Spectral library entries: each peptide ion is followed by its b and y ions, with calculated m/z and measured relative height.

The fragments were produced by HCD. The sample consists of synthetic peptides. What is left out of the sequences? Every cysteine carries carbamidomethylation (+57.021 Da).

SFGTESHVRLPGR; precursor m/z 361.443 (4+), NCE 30
```
175.119(19) = y1
235.108(5) = b2
278.840(4) = y7 3+
299.693(5) = y5 2+
307.851(4) = y8 3+
329.193(16) = y3
349.227(16) = y6 2+
350.865(2) = y9 3+
384.548(6) = y10 3+
403.555(4) = y11 3+
417.756(22) = y7 2+
442.277(9) = y4
461.272(90) = y8 2+
525.794(100) = y9 2+
576.318(13) = y10 2+
604.828(28) = y11 2+
```

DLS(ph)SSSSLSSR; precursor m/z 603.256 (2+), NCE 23
```
175.119(7) = y1
229.118(57) = b2
262.151(14) = y2
349.183(48) = y3
396.117(26) = b3
462.267(19) = y4
483.149(4) = b4
489.200(12) = y9 2+
549.299(38) = y5
636.331(63) = y6
723.363(62) = y7
810.395(46) = y8
857.329(6) = b8
977.394(100) = y9
```

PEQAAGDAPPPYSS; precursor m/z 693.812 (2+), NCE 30
```
106.050(4) = y1
193.082(27) = y2
227.103(9) = b2
355.161(27) = b3
426.198(13) = b4
453.198(22) = y4
497.235(12) = b5
550.251(69) = y5
554.257(6) = b6
647.304(100) = y6
669.284(21) = b7
718.341(6) = y7
740.321(87) = b8
837.374(18) = b9
934.427(6) = b10
1194.543(5) = b12
```

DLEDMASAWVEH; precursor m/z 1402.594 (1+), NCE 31
```
156.077(100) = y1
229.118(24) = b2
285.119(64) = y2
358.161(26) = b3
384.188(56) = y3
473.188(39) = b4
570.267(99) = y4
604.228(43) = b5
641.304(47) = y5
675.265(49) = b6
728.336(26) = y6
762.297(32) = b7
799.373(19) = y7
833.335(46) = b8
930.414(18) = y8
1019.414(37) = b9
1118.482(18) = b10
```

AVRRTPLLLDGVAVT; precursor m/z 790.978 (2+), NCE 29
```
171.113(1) = b2
510.837(2) = b9 2+
568.351(100) = b10 2+
596.862(3) = b11 2+
646.396(6) = b12 2+
681.914(14) = b13 2+
731.449(13) = b14 2+
```